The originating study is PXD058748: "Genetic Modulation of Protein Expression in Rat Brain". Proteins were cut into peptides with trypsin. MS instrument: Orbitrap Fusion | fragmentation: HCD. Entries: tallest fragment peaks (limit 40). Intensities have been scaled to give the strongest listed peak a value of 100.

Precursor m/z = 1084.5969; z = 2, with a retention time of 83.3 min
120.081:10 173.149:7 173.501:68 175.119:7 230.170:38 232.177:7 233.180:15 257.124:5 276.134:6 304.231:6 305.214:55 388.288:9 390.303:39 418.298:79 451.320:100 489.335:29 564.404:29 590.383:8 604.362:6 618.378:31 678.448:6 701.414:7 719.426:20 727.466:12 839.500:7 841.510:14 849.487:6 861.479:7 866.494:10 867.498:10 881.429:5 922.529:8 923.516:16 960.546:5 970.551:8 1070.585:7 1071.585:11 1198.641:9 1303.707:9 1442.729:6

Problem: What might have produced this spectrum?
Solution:
1) [TMTpro]-IAETFGFQENYIK[TMTpro] (confidence 99%)

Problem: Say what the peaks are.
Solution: 120.081: F immonium, 276.134: int. FQ, 305.214: intact tag, 390.303: a1, 418.298: b1, 451.320: y1, 489.335: b2, 564.404: y2, 590.383: a3, 618.378: b3, 701.414: b4-H2O, 719.426: b4, 727.466: y3, 841.510: y4, 866.494: b5, 867.498: b5 isotope, 923.516: b6, 970.551: y5, 1070.585: b7, 1198.641: b8
Probably co-isolated: [TMTpro]-LGEWAVVTGGTDGIGK[TMTpro], 2+, precursor 1084.61. Ions: 604.362: b3, 678.448: y4, 861.479: b5, 960.546: b6